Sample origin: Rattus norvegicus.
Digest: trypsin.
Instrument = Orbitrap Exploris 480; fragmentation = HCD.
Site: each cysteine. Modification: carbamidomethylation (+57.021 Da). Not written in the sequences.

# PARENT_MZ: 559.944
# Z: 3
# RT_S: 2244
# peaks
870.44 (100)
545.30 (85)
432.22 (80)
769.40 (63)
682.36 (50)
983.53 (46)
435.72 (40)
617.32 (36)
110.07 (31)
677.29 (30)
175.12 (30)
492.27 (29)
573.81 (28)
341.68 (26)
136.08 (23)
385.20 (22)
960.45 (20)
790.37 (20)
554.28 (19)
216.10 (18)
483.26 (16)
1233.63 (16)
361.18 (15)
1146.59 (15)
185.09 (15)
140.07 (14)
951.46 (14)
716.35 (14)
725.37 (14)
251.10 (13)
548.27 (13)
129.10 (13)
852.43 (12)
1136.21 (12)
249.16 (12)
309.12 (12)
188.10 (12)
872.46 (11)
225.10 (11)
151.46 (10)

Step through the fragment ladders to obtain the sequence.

Precursor record: m/z 559.944 | charge 3+ | neutral mass 1676.810 Da.

y series, read from the C-terminus, starting from water plus a proton (19.018):
y1 175.12: +156.10 = R
y 361.18: +186.06 = tentatively W, or A + D, or E + G, order unknown
y 432.22: +71.04 = A
y 545.30: +113.08 = L/I
y 682.36: +137.06 = H
y 769.40: +87.04 = S
y 870.44: +101.04 = T
y 983.53: +113.09 = L/I
y 1146.59: +163.06 = Y
y 1233.63: +87.04 = S
Step from the final y ion to the whole peptide (MH+): 444.19 = residues left unassigned

These steps get as far as <gap 444.19>SYLTSHLA<gap 186.06>R, leaving the gaps open. Read L as L or I.

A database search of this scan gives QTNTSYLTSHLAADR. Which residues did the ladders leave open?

The gap of 444.19 is QTNT, calculated 444.197.
The gap of 186.06 is AD, calculated 186.064.
Whole peptide: calculated 1676.812 Da, measured 1676.810.

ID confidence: 0.99
Explained peaks: y1 175.12, y3 361.18, y4 432.22, y5 545.30, y6 682.36, y6++ 341.68, y7 769.40, y7++ 385.20, y8 870.44, y8++ 435.72, y9 983.53, y9++ 492.27, y10 1146.59, y10++ 573.81, y11 1233.63, y11++ 617.32, y8-H2O 852.43, y9-H2O++ 483.26, y13-NH3++ 716.35, b6-H2O 677.29, b7-H2O 790.37, int TN-CO 188.10, int TN 216.10, int SH 225.10, int SY 251.10, immonium H 110.07, immonium Y 136.08